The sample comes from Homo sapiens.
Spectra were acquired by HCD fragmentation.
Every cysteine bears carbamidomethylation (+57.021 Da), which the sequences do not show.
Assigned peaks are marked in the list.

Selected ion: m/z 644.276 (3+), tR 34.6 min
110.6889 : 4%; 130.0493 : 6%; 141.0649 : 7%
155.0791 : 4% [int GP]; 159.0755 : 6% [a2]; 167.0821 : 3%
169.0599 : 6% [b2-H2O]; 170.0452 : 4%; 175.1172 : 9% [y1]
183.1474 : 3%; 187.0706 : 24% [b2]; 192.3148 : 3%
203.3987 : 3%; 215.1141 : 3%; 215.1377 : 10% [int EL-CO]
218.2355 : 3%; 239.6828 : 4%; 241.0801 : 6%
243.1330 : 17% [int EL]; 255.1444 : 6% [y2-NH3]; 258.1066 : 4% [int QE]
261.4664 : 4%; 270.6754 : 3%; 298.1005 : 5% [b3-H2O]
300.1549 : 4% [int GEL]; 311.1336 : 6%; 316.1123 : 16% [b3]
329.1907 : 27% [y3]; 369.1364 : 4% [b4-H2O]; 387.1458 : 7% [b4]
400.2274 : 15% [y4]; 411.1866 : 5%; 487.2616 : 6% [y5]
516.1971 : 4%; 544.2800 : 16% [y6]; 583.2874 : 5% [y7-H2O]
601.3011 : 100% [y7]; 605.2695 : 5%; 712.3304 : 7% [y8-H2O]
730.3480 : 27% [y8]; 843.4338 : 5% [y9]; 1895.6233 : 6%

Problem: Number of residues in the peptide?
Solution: Number of residues: 19.

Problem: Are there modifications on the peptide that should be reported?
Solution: No, none.

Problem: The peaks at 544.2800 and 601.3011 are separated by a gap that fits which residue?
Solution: For a gap of 57.0211, the match is glycine (G), with residue mass 57.0215.

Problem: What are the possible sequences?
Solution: ADEAQEEEGELEGGSAGPR
Probability correct: 99%

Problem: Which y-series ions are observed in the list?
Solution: y1, y3, y4, y5, y6, y7, y8 and y9.